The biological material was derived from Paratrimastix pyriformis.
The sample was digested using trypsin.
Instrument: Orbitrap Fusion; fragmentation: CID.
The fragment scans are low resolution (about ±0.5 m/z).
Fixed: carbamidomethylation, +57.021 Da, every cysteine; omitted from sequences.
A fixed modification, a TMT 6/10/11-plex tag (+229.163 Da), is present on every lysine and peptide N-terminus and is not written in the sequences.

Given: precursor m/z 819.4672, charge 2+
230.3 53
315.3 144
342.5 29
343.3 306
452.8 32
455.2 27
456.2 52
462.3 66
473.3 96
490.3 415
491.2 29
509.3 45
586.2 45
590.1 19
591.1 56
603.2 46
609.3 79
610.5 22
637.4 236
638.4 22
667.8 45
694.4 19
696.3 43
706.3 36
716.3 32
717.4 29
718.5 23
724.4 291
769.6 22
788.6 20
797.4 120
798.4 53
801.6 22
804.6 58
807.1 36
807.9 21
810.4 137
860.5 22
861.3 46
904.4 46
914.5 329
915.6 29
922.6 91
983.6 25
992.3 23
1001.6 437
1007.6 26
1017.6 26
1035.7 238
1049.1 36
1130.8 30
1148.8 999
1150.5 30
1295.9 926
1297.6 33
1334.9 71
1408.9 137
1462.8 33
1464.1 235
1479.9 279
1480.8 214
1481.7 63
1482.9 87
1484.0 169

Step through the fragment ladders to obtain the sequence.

Precursor (2+) at m/z 819.4672: neutral mass 1636.920 Da.

y series read C-terminus first; origin at water plus a proton (19.018):
y 490.3: +471.3 = possibly K(+229.16) + N (order not shown)
y 603.2: +112.9 = L/I
y 914.5: +311.3 = residues not identified by this step
y 1001.6: +87.1 = S
y 1295.9: +294.3 = possibly F + F, or F + M(+15.99), or M + Y, or M(+15.99) + M(+15.99) (order not shown)
MH+ - last y ion: 342.0 = L/I with the terminal +229.16

Reading from the N-terminal end, the b series starts at a proton (1.007):
b1 343.3: +342.3 = L/I with the terminal +229.16
b3 637.4: +294.1 = possibly F + F, or F + M(+15.99), or M + Y, or M(+15.99) + M(+15.99) (order not shown)
b4 724.4: +87.0 = S
b6 922.6: +198.2 = possibly P + T, or V + V (order not shown)
b7 1035.7: +113.1 = L/I
b9 1334.9: +299.2 = possibly L/I + W (order not shown)
b10 1464.1: +129.2 = E
What is left from the last b ion to MH+ less water: 155.8 = R

The complement of y 490.3 lies 186.3 from b 1334.9: W

From these steps alone: L[gap 294.1]S[gap 198.2]LLWER. I and L are not distinguished.

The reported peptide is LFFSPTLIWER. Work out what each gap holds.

294.1 = FF (calculated 294.137)
198.2 = PT (calculated 198.100)
Calculated mass 1636.918 Da; observed 1636.920 Da.

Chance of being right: 99%
Assigned peaks: 490.3 is y3 +WER; 603.2 is y4 +I; 914.5 is y7 +PTL; 1001.6 is y8 +S; 1295.9 is y10 +FF; 343.3 is b1 +L; 637.4 is b3 +FF; 724.4 is b4 +S; 922.6 is b6 +PT; 1035.7 is b7 +L; 1334.9 is b9 +IW; 1464.1 is b10 +E; 473.3 is y3-NH3; 983.6 is y8-H2O; 1017.6 is b7-H2O; 315.3 is a1; 462.3 is a2; 1148.8 is b8 or y9; 810.4 is precursor-H2O²⁺; 491.2 is y3+i; 638.4 is b3+i; 915.6 is y7+i